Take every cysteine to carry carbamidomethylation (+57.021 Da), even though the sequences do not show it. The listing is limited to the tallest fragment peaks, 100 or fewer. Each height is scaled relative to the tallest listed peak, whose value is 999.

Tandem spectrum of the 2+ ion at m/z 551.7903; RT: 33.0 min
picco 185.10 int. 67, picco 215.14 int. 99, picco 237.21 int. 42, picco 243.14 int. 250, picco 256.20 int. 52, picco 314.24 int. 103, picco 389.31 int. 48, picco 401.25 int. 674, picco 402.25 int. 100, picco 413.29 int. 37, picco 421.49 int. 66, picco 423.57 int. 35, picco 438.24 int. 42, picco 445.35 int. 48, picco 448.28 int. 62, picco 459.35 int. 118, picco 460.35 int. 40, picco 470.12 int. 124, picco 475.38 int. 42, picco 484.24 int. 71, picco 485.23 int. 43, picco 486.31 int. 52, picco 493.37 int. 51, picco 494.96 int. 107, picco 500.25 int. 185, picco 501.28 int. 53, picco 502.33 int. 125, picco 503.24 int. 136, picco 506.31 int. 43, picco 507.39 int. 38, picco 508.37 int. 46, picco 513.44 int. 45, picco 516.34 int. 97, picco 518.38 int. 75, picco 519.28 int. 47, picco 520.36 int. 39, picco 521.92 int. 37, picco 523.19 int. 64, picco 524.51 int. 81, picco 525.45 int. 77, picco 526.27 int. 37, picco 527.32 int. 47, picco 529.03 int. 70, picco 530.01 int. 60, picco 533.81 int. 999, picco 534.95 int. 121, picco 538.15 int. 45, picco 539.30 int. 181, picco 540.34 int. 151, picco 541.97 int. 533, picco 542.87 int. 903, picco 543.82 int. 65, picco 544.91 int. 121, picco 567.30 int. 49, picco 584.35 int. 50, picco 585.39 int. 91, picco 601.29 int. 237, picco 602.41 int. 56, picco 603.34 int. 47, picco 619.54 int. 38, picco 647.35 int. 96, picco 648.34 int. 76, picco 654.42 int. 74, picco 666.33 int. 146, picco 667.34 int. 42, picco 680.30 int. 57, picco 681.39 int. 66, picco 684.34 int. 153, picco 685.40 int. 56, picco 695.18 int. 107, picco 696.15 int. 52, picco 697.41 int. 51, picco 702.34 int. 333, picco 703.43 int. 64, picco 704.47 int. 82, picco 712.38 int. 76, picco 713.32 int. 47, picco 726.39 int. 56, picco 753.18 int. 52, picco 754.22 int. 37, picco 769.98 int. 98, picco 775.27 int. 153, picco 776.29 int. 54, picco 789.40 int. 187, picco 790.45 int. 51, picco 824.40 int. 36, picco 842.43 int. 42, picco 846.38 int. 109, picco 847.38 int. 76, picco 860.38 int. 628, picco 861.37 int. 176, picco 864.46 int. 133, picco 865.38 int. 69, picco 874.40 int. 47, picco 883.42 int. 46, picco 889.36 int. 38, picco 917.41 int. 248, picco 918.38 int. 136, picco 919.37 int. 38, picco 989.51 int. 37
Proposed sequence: IEASTTVPER 0.99
Chemical formula: C46H79N13O18; Calculated mass: 1101.5666 Da; Error: -0.5 ppm; Share of listed intensity explained: 38%
Explained peaks: a2 = 215.14, b2 = 243.14, b3 = 314.24, y3 or b4 = 401.25, b5-18 = 484.24, y4 = 500.25, y4 isotope = 501.28, b5 = 502.33, p-18^2+ = 542.87, y5 = 601.29, y5 isotope = 602.41, b7-18 or y6-18 = 684.34, y6 = 702.34, y6 isotope = 703.43, y7 = 789.40, y7 isotope = 790.45, y8-18 = 842.43, y8 = 860.38, y8 isotope = 861.37, y9 = 989.51

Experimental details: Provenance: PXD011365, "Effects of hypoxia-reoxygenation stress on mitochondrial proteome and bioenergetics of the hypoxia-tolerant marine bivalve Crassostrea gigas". The biological source of the sample is Magallana gigas. The sample: material: gill mitochondria; extract: phosphoprotein-enriched mitochondrial proteins. For digestion, trypsin was used. Fragmentation | CID. Fragments were measured at unit resolution, so match them within 0.5 m/z.